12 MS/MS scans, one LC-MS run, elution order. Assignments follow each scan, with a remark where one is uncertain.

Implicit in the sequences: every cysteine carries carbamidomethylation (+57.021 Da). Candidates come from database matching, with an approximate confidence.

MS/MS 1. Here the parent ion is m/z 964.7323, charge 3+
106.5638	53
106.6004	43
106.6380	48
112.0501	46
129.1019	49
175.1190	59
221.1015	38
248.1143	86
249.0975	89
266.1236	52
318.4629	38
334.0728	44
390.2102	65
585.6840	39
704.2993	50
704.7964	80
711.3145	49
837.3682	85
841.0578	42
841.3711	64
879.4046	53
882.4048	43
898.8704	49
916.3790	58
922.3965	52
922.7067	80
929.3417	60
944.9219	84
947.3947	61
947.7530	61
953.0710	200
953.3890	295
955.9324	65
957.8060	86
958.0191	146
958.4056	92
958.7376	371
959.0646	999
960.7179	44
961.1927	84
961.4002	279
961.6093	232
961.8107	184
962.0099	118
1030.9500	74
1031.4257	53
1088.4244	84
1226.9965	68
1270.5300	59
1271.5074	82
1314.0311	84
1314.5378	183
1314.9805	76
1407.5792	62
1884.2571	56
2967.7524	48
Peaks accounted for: {"959.0646": "p-NH3^3+", "958.7376": "p-H2O^3+", "961.4002": "b19-NH3^2+", "1314.5378": "y25^2+ iso1", "249.0975": "b2-NH3", "248.1143": "b2-H2O", "1314.0311": "y25^2+", "944.9219": "y17^2+", "704.7964": "y13^2+ iso1", "1030.9500": "y19^2+", "1226.9965": "y23^2+", "390.2102": "y3", "1407.5792": "y13", "175.1190": "y1", "1270.5300": "y12", "266.1236": "b2", "704.2993": "y13^2+"}
Leading candidate: QHSSGGYDGDTN[+0.9840]KHHGTTGGYNDDTNR
Probability: 40%
Other possibilities: QHSSGGYDGDTNKHHGTTGGYN[+0.9840]DDTNR (prob. 20%)
The fragments leave the site open.

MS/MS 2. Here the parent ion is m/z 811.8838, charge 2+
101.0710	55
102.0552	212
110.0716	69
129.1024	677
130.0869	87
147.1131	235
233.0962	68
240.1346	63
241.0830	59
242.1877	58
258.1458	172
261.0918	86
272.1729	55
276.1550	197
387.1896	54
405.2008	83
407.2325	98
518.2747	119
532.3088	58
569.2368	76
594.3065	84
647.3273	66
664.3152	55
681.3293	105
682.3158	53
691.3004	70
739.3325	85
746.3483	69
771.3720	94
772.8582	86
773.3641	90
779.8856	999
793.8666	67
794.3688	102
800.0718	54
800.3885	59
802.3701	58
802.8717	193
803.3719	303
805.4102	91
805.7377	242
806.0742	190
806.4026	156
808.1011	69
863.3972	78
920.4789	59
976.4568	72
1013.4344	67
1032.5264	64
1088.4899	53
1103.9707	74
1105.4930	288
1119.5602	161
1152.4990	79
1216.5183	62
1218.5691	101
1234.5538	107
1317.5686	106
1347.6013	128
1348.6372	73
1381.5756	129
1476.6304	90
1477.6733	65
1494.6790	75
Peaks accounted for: {"779.8856": "p-CH4SO^2+", "129.1024": "y1-H2O", "803.3719": "p-NH3^2+", "1105.4930": "b9", "147.1131": "y1", "102.0552": "E immonium", "276.1550": "y2", "802.8717": "p-H2O^2+", "258.1458": "y2-H2O", "1381.5756": "y11", "1347.6013": "b11", "518.2747": "y4", "1234.5538": "y10", "1218.5691": "b10", "1476.6304": "b12", "130.0869": "y1-NH3", "739.3325": "y12-NH3^2+", "405.2008": "y3", "863.3972": "y7", "1494.6790": "y12", "976.4568": "b8", "691.3004": "y11^2+", "647.3273": "y5", "1216.5183": "y10-H2O", "242.1877": "b2", "101.0710": "Q immonium", "387.1896": "y3-H2O", "1088.4899": "y9-NH3"}
Leading candidate: KIM[+15.9949]ENQSEELEEK
Probability: 99%
Other possibilities: -
Mass error: +1.6 ppm
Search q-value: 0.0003

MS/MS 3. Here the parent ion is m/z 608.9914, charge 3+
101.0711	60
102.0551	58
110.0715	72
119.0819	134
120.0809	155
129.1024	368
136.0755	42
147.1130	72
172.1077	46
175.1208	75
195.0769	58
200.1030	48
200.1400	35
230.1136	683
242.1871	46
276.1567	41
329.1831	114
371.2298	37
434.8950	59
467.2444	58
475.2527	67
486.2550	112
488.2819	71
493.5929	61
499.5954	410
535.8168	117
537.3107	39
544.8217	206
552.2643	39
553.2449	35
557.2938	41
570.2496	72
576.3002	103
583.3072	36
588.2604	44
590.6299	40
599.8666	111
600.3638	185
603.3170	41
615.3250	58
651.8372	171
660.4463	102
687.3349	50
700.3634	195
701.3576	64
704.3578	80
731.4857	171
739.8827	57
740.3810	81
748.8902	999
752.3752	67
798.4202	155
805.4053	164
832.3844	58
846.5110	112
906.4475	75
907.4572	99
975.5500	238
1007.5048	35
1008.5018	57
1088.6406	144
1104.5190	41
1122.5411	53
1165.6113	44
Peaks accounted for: {"748.8902": "y13^2+", "230.1136": "b2", "499.5954": "y13^3+", "700.3634": "y12^2+", "651.8372": "y11^2+", "798.4202": "y14^2+", "329.1831": "b3", "740.3810": "y13-NH3^2+", "175.1208": "y1", "110.0715": "H immonium", "752.3752": "y6", "101.0711": "Q immonium", "615.3250": "y5", "739.8827": "y13-H2O^2+", "1165.6113": "y10", "603.3170": "p-NH3^3+", "583.3072": "y10^2+"}
Leading candidate: TQVPPHSVQVHTTTHR
Probability: 99%
Other possibilities: -
Mass error: +7.3 ppm
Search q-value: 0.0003

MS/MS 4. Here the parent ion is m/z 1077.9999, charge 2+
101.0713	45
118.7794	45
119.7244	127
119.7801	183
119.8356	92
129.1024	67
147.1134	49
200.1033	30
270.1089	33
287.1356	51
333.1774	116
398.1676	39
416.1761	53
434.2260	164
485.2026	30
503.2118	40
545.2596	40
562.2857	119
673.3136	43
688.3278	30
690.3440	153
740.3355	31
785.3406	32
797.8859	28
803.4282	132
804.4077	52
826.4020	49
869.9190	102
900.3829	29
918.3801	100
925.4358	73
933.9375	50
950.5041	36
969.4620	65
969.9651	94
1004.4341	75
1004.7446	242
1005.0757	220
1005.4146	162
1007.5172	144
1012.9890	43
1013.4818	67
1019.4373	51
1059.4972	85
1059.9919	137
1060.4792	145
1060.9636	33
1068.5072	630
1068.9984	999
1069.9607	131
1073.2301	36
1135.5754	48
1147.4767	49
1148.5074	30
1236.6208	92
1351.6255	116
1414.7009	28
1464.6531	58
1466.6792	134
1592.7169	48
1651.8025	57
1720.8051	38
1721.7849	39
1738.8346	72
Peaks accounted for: {"1068.9984": "p-NH3^2+", "1068.5072": "p-H2O^2+", "434.2260": "y4", "690.3440": "y6", "1007.5172": "y9", "1466.6792": "y13", "803.4282": "y7", "562.2857": "y5", "1351.6255": "y12", "333.1774": "y3", "869.9190": "y16^2+", "918.3801": "b9", "969.9651": "y18^2+ iso1", "1236.6208": "y11", "1004.4341": "b19^2+", "925.4358": "y17-NH3^2+", "1738.8346": "y16", "129.1024": "y1-H2O", "1013.4818": "y19^2+ iso1", "969.4620": "y18^2+", "1464.6531": "b14", "1651.8025": "y15", "416.1761": "b4", "1019.4373": "b10", "287.1356": "internal SAQ", "933.9375": "y17^2+", "147.1134": "y1", "1147.4767": "b11", "826.4020": "y15^2+", "1592.7169": "b15", "1135.5754": "y10", "101.0713": "Q immonium", "673.3136": "y6-NH3", "1012.9890": "y19^2+", "545.2596": "y5-NH3", "503.2118": "b5", "398.1676": "b4-H2O", "1721.7849": "y16-NH3", "1720.8051": "b16", "950.5041": "y8", "270.1089": "b3-H2O", "785.3406": "b8-H2O", "200.1033": "internal AQ", "485.2026": "b5-H2O", "688.3278": "b7", "900.3829": "b9-H2O", "797.8859": "y14^2+"}
Leading candidate: ESAQSGKDN[+0.9840]TQGFLQQTGEK as its M+1 isotope
Probability: 90%
Other possibilities: -

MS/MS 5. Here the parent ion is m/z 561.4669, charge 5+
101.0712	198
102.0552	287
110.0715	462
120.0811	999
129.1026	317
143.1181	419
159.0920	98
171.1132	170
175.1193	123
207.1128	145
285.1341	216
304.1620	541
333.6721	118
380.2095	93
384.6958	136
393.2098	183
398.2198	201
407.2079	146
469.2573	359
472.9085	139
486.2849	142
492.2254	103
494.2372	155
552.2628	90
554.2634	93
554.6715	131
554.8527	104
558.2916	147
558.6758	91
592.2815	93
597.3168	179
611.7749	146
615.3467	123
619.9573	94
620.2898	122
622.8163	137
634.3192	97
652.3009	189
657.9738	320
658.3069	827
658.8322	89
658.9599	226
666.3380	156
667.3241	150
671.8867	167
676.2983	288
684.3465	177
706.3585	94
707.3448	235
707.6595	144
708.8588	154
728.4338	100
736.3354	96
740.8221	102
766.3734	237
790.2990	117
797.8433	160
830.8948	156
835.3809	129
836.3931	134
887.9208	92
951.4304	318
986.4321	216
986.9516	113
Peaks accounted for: {"120.0811": "F immonium", "658.3069": "y17^3+", "304.1620": "y2", "110.0715": "H immonium", "469.2573": "b4", "102.0552": "E immonium", "766.3734": "y13^2+", "285.1341": "b2", "398.2198": "b3", "101.0712": "Q immonium", "597.3168": "b5", "684.3465": "b6", "830.8948": "y14^2+", "666.3380": "b6-H2O", "708.8588": "y12^2+", "667.3241": "b6-NH3", "558.2916": "y9^2+", "407.2079": "b7-H2O^2+", "472.9085": "y12^3+", "622.8163": "y10^2+", "175.1193": "y1", "333.6721": "b6-H2O^2+", "986.9516": "y17^2+", "736.3354": "y19^3+", "592.2815": "y15^3+", "554.2634": "y14^3+", "380.2095": "b3-H2O", "887.9208": "y15^2+"}
Leading candidate: HFLAQSFN[-17.0265]TNEDTAEKLRSPDDER
Probability: 65%
Other possibilities: HFLAQSFNTN[-17.0265]EDTAEKLRSPDDER (prob. 5%)
The fragments leave the site open.

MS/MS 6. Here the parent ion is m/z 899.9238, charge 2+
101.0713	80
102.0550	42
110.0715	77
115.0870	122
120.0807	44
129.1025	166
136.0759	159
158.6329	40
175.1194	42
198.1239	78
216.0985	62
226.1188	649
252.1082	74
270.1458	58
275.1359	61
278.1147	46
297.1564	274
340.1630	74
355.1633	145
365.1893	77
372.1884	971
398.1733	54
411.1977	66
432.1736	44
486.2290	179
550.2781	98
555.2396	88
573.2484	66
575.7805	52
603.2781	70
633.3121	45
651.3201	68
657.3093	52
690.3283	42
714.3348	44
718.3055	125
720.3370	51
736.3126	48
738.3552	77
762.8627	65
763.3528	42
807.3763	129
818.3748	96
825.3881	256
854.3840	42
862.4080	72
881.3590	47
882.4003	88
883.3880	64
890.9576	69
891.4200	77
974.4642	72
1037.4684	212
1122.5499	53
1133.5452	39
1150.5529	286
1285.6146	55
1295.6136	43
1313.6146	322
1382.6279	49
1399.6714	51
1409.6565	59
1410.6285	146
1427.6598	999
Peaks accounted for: {"1427.6598": "b13", "372.1884": "y4", "226.1188": "internal PQ", "1313.6146": "b12", "1150.5529": "b11", "297.1564": "internal PQA", "825.3881": "b8", "1037.4684": "b10", "486.2290": "y5", "136.0759": "Y immonium", "1410.6285": "b13-NH3", "355.1633": "y4-NH3", "807.3763": "b8-H2O", "550.2781": "b5", "818.3748": "b15-NH3^2+", "101.0713": "Q immonium", "198.1239": "internal PQ-CO", "365.1893": "b3", "891.4200": "p-NH3^2+", "738.3552": "b7", "110.0715": "H immonium", "252.1082": "b2", "340.1630": "internal NPQ", "974.4642": "y9", "862.4080": "b16^2+", "603.2781": "internal PDIYN", "651.3201": "b6", "411.1977": "internal NPQA", "762.8627": "b14^2+", "275.1359": "y3", "1409.6565": "b13-H2O", "1285.6146": "a12", "1122.5499": "a11", "657.3093": "b12^2+", "575.7805": "b11^2+", "720.3370": "b7-H2O", "1399.6714": "a13", "278.1147": "internal YN", "633.3121": "b6-H2O", "714.3348": "b13^2+", "1295.6136": "b12-H2O"}
Leading candidate: HNIGQTSSPDIYNPQAG
Probability: 99%
Other possibilities: -
Mass error: +2.7 ppm
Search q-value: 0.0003

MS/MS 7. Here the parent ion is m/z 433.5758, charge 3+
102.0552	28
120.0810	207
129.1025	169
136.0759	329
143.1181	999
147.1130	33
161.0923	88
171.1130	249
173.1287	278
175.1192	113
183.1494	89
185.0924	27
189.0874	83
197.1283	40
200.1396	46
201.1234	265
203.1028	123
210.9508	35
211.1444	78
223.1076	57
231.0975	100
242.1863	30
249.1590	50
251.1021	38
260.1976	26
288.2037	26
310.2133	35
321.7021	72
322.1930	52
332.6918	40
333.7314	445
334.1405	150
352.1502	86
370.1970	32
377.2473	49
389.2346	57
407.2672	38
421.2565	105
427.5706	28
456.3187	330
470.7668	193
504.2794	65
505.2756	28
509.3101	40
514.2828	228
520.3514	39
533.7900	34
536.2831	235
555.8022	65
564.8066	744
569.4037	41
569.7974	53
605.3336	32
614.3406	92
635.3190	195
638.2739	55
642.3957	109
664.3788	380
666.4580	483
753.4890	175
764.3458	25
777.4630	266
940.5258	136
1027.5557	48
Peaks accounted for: {"143.1181": "a2", "564.8066": "y9^2+", "664.3788": "y5", "136.0759": "Y immonium", "173.1287": "internal VT-CO", "777.4630": "y6", "201.1234": "internal VT", "171.1130": "b2", "536.2831": "y4", "514.2828": "y8^2+", "120.0810": "F immonium", "470.7668": "y7^2+", "334.1405": "internal TSY-H2O", "940.5258": "y7", "175.1192": "y1", "421.2565": "y3", "614.3406": "y10^2+", "161.0923": "internal TS-CO", "352.1502": "internal TSY", "189.0874": "internal TS", "555.8022": "y9-H2O^2+", "223.1076": "internal SY-CO", "389.2346": "y6^2+", "1027.5557": "y8", "332.6918": "y5^2+", "251.1021": "internal SY", "605.3336": "y10-H2O^2+", "242.1863": "internal LK", "505.2756": "y8-H2O^2+", "427.5706": "p-H2O^3+"}
Leading candidate: AVTSYLKDVFR
Probability: 99%
Other possibilities: -
Mass error: +1.9 ppm
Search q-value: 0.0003

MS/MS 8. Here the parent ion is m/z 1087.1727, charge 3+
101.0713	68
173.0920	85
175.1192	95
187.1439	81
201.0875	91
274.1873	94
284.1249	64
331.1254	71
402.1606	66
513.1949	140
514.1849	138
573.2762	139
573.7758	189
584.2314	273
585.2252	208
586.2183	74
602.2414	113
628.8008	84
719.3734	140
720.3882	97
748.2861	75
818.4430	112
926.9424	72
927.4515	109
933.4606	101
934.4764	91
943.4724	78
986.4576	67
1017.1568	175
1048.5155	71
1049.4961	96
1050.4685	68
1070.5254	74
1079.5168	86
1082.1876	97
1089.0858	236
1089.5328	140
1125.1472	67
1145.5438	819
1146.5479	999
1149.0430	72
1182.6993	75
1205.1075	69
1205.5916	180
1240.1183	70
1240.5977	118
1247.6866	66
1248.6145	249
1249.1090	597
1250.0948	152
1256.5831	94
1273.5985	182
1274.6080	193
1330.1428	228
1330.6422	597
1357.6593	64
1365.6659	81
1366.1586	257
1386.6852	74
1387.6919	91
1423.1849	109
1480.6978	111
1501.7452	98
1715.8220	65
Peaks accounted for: {"1146.5479": "y11 iso1", "1145.5438": "y11", "1330.6422": "y24^2+ iso1", "1249.1090": "y23^2+ iso1", "584.2314": "b6-NH3", "1248.6145": "y23^2+", "1330.1428": "y24^2+", "1274.6080": "y12 iso1", "573.7758": "y11^2+ iso1", "1273.5985": "y12", "513.1949": "b5-NH3", "719.3734": "y7", "573.2762": "y11^2+", "818.4430": "y8", "927.4515": "y17^2+ iso1", "933.4606": "y9", "175.1192": "y1", "1256.5831": "y12-NH3", "274.1873": "y2", "201.0875": "b2", "1387.6919": "y13 iso1", "173.0920": "a2", "628.8008": "y12-NH3^2+", "1365.6659": "y25^2+", "1386.6852": "y13", "926.9424": "y17^2+", "101.0713": "Q immonium", "1715.8220": "y16", "284.1249": "b3-H2O"}
Leading candidate: EATNNAYSNTEVIHDVN[+0.9840]IQPDDVSATGEVR
Probability: 60%
Other possibilities: EATNNAYSNTEVIHDVNIQ[+0.9840]PDDVSATGEVR (prob. 25%)
The fragments leave the site open.

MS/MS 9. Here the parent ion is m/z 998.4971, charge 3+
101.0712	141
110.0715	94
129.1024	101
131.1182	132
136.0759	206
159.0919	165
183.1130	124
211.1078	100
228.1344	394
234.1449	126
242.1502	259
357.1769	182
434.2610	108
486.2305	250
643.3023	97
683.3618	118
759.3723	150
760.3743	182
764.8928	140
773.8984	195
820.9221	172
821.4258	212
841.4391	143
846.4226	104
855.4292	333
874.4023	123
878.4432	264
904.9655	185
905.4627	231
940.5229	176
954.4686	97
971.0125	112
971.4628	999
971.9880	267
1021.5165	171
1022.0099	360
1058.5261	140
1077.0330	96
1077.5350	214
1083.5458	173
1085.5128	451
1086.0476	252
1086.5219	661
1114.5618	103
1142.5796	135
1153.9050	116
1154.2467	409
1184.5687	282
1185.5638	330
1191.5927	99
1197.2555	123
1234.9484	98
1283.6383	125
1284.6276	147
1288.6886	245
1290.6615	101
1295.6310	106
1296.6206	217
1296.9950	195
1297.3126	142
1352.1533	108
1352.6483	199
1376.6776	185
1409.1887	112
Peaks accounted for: {"971.4628": "y8", "855.4292": "b16^2+", "1185.5638": "y10 iso1", "1184.5687": "y10", "242.1502": "b2", "486.2305": "y8^2+", "905.4627": "b17^2+ iso1", "136.0759": "Y immonium", "773.8984": "b15^2+", "904.9655": "b17^2+", "357.1769": "internal ENL", "760.3743": "y6 iso1", "940.5229": "b9", "759.3723": "y6", "101.0712": "Q immonium", "764.8928": "b15-H2O^2+", "1283.6383": "y11", "874.4023": "y7", "683.3618": "b14-H2O^2+", "1295.6310": "y23-NH3^2+", "846.4226": "b16-H2O^2+"}
Leading candidate: LQSGDALRVPSGTTYYVVNPDNNENLR as its M+1 isotope
Probability: 85%
Other possibilities: -

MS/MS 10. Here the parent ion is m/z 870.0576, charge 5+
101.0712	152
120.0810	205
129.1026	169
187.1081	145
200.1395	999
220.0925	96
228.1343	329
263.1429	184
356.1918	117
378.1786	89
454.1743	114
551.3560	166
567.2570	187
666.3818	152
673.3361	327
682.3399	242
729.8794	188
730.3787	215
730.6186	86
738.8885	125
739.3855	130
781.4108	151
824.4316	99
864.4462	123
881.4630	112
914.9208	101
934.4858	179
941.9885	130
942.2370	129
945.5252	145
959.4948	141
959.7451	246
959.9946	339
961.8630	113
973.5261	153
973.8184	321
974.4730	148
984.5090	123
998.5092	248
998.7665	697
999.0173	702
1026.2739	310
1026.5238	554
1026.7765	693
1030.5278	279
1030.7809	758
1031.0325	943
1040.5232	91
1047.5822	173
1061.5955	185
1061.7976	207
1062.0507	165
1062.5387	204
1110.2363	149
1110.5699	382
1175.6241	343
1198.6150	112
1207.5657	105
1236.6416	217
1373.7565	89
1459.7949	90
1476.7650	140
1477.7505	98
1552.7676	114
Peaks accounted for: {"200.1395": "a2", "228.1343": "b2", "120.0810": "F immonium", "973.5261": "b17-H2O^2+", "101.0712": "Q immonium", "1477.7505": "y26^2+"}
Leading candidate: NIVRLLGFIHNDIDVMIVYEFMHN[-17.0265]GNLGEALHGRQATR
Probability: 5%
Other possibilities: NIVRLLGFLHNDIDVMIVYEFMHN[-17.0265]GNLGEALHGRQATR (prob. 5%); NIVRLLGFIHNDIDVMIVYEFMHNGN[-17.0265]LGEALHGRQATR (prob. 5%); NIVRLLGFIHN[-17.0265]DIDVMIVYEFMHNGNLGEALHGRQATR (prob. 5%)

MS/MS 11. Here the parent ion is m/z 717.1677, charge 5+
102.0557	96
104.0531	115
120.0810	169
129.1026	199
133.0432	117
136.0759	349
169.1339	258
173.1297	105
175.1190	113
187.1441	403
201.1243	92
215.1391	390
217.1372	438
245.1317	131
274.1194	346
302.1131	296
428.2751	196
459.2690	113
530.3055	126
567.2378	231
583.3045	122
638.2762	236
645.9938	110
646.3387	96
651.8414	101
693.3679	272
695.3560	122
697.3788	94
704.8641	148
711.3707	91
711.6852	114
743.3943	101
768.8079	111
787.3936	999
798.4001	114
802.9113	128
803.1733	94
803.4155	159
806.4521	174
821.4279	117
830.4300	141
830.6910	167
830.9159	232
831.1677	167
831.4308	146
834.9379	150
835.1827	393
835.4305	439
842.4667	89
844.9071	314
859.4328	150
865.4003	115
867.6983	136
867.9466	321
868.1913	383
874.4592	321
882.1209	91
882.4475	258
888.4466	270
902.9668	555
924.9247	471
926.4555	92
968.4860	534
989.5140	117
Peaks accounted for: {"787.3936": "b8-H2O", "136.0759": "Y immonium", "693.3679": "y6", "888.4466": "b24^3+", "806.4521": "y7", "120.0810": "F immonium", "859.4328": "b23^3+", "831.4308": "y22^3+", "530.3055": "y5", "695.3560": "b13-NH3^2+", "821.4279": "b22^3+", "104.0531": "M immonium", "459.2690": "y4", "175.1190": "y1", "173.1297": "a2", "102.0557": "E immonium", "201.1243": "b2"}
Leading candidate: LSAEFGSLR[+0.9840]KNAMFVPHYNLNANSIIYALNGR
Probability: 10%
Other possibilities: LSAEFGSLRKN[+0.9840]AMFVPHYNLNANSIIYALNGR (prob. 10%); LSAEFGSLRKNAMFVPHYN[+0.9840]LNANSIIYALNGR (prob. 5%); LSAEFGSLRKNAMFVPHYNLN[+0.9840]ANSIIYALNGR (prob. 5%)
The fragments leave the site open.

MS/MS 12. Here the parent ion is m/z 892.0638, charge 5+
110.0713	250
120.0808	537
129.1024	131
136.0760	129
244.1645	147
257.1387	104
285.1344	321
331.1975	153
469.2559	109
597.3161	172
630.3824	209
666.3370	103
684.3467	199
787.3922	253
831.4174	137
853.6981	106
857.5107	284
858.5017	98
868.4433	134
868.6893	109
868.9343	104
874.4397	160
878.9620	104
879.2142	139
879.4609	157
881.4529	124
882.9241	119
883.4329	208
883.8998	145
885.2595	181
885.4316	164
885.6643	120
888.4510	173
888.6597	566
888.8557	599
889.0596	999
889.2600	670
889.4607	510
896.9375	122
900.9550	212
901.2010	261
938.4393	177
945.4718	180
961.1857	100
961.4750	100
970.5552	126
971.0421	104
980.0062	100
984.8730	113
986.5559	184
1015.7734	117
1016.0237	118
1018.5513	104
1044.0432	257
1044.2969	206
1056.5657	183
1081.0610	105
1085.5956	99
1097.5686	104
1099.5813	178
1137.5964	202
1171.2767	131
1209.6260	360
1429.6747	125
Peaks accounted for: {"889.0596": "p-NH3^5+ iso2", "889.2600": "p-NH3^5+ iso3", "888.8557": "p-NH3^5+ iso1", "888.6597": "p-NH3^5+", "120.0808": "F immonium", "285.1344": "b2", "857.5107": "y9", "110.0713": "H immonium", "630.3824": "y6", "1137.5964": "y31^3+", "684.3467": "b6", "986.5559": "y10", "1056.5657": "y29^3+", "945.4718": "b8", "1099.5813": "y30^3+", "888.4510": "p-H2O^5+", "597.3161": "b5", "331.1975": "y3", "244.1645": "y2", "831.4174": "b7", "1171.2767": "y32^3+", "129.1024": "y1-H2O", "970.5552": "y18^2+", "469.2559": "b4", "257.1387": "a2", "666.3370": "b6-H2O", "1085.5956": "y20^2+"}
Leading candidate: HFLAQSFNTNEDIAEKLQSLDDERKQIVTVEGGLSVISPK
Probability: 40%
Other possibilities: -

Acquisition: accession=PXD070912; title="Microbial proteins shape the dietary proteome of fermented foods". Metaproteomic survey of 17 fermented foods, each analysed in triplicate, to measure how much microbial protein contributes to the food proteome. This subset holds three tempeh runs. Bead-beating lysis in 5% SDS, S-Trap digestion with trypsin, 1 µg peptides on 75 cm PepMap C18 nanoLC, 140 min gradient, Orbitrap Exploris 480 DDA top-15. The sample: material: tempeh; extract: SDS lysate, S-Trap tryptic peptides. Proteolysis was carried out with trypsin. MS instrument: Orbitrap Exploris 480 | fragmentation: HCD.